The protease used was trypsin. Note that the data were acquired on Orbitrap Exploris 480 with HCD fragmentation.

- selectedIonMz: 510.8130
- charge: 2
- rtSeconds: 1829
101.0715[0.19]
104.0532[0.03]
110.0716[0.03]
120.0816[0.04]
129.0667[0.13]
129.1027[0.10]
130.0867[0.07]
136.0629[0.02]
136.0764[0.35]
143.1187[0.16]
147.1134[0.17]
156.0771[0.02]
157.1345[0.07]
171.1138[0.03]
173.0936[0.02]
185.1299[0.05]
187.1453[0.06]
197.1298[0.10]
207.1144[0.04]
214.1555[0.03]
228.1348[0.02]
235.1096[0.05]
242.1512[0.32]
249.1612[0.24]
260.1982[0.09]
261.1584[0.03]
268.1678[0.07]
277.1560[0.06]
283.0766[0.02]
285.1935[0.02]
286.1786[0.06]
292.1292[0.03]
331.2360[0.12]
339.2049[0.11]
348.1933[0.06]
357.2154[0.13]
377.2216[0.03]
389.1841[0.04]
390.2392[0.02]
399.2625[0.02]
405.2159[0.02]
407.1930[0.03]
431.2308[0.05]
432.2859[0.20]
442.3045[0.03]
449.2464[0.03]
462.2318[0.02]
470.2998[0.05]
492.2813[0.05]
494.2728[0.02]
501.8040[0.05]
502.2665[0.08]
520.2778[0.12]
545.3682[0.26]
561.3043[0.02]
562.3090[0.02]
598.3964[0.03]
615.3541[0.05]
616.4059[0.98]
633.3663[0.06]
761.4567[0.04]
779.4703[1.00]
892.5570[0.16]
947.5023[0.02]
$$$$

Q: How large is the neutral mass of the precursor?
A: A neutral mass of 1019.611 Da follows from (m/z − 1.00728) × 2.

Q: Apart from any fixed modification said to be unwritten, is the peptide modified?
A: No reportable modification.

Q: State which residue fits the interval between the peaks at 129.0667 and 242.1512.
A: Between the peaks lies a gap of 113.0845, matching leucine or isoleucine (L/I), for which the residue mass is 113.0841.

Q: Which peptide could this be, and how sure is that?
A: GALYALTAIK [99%]

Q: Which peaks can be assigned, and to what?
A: 147.1134 (y1 +K); 260.1982 (y2 +I); 331.2360 (y3 +A); 432.2859 (y4 +T); 545.3682 (y5 +L); 616.4059 (y6 +A); 779.4703 (y7 +Y); 390.2392 (y7++); 892.5570 (y8 +L); 129.0667 (b2 +GA); 242.1512 (b3 +L); 405.2159 (b4 +Y); 129.1027 (y1-H2O); 130.0867 (y1-NH3); 598.3964 (y6-H2O); 761.4567 (y7-H2O); 101.0715 (a2); 214.1555 (a3); 377.2216 (a4); 501.8040 (parent-H2O++); 157.1345 (internal AL-CO); 173.0936 (internal TA); 185.1299 (internal AL); 207.1144 (internal YA-CO); 235.1096 (internal YA); 249.1612 (internal LY-CO); 268.1678 (internal ALT-H2O); 277.1560 (internal LY); 286.1786 (internal ALT); 348.1933 (internal ALY); 357.2154 (internal ALTA); 399.2625 (internal LTAI); 136.0764 (Y immonium)

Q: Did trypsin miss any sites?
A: The peptide contains none.